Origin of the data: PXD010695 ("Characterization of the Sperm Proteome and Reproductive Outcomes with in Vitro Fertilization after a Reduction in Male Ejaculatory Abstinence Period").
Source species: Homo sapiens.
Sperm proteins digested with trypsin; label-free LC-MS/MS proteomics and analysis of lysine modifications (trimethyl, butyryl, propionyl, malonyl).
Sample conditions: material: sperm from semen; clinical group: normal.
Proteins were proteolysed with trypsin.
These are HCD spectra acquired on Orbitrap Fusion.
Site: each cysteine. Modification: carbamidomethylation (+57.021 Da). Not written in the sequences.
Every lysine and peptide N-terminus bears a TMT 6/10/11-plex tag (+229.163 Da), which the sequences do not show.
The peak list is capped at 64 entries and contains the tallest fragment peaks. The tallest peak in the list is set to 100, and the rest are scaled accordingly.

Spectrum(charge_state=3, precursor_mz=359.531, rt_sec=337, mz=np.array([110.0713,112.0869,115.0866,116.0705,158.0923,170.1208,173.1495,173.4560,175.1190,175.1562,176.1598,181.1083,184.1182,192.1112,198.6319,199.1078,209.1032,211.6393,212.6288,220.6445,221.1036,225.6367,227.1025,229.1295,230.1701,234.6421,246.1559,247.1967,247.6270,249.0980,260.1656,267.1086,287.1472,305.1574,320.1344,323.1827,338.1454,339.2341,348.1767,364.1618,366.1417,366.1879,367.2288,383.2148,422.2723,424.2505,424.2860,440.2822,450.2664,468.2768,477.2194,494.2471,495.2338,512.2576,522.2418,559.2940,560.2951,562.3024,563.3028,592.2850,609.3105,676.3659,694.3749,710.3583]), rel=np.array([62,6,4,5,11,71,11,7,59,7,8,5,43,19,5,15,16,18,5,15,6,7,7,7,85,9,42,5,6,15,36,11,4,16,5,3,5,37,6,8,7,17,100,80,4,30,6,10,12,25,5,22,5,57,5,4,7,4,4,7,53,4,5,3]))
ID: HTPEHAR, probability 0.99
Calculated mass: 1075.5726 Da
Bond coverage: 6 of 6
Species: Homo sapiens
Observed mass: 1075.571 Da
Order not fixed by the main ion series: none
Fragment assignments:
  110.0713 immonium H
  112.0869 immonium R-17
  158.0923 y1-17
  175.1190 y1
  181.1083 int. HA-28
  184.1182 b1^2
  192.1112 y3^2
  199.1078 int. TP
  209.1032 int. HA
  225.6367 b2-18^2
  227.1025 int. PE
  229.1295 y2-17
  230.1701 intact tag
  234.6421 b2^2
  246.1559 y2
  247.6270 y4-18^2
  249.0980 int. EH-18
  267.1086 int. EH
  305.1574 y5^2
  320.1344 int. EHA-18
  338.1454 int. EHA
  339.2341 a1
  364.1618 int. PEH
  366.1879 y3-17
  367.2288 b1
  383.2148 y3
  440.2822 a2
  450.2664 b2-18
  468.2768 b2
  494.2471 y4-18
  495.2338 y4-17
  512.2576 y4
  592.2850 y5-17
  609.3105 y5
  676.3659 b4-18
  694.3749 b4
  710.3583 y6